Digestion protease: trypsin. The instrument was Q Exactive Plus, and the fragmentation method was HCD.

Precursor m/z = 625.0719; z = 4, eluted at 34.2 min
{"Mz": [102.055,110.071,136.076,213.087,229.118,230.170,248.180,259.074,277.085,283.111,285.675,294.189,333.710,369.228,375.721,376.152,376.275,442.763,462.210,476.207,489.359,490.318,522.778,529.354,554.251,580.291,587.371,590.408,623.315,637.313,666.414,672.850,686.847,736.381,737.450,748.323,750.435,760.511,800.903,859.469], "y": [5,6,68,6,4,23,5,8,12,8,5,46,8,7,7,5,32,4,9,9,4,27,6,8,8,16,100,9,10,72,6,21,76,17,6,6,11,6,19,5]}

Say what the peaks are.
- 102.055: immonium E
- 110.071: immonium H
- 136.076: immonium Y
- 229.118: internal VE
- 230.170: tag ion
- 259.074: internal EM(+15.99)-H2O
- 277.085: internal EM(+15.99)
- 285.675: y3-NH3++
- 294.189: y3++
- 333.710: b4++
- 369.228: b5++
- 375.721: y4++
- 376.152: internal VEM(+15.99)
- 376.275: y1
- 442.763: b6++
- 490.318: y2
- 522.778: b7++
- 529.354: b3
- 580.291: b8++
- 587.371: y3
- 637.313: b9++
- 666.414: b4
- 686.847: b10++
- 736.381: b11++
- 737.450: b5
- 750.435: y4
- 800.903: b12++

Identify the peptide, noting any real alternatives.
(+229.16)-TVVHAFC(+57.02)DNVVEM(+15.99)YPNK(+229.16)
Estimated confidence: confident, 99%

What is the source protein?
(Fe-S)-binding protein (DQK91_09065, A0A6P1ZGE9), residues 352 to 368.

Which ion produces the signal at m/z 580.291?
Peak m/z 580.291 -> b8++: the first 8 residues (TVVHAFCD), charge 2+.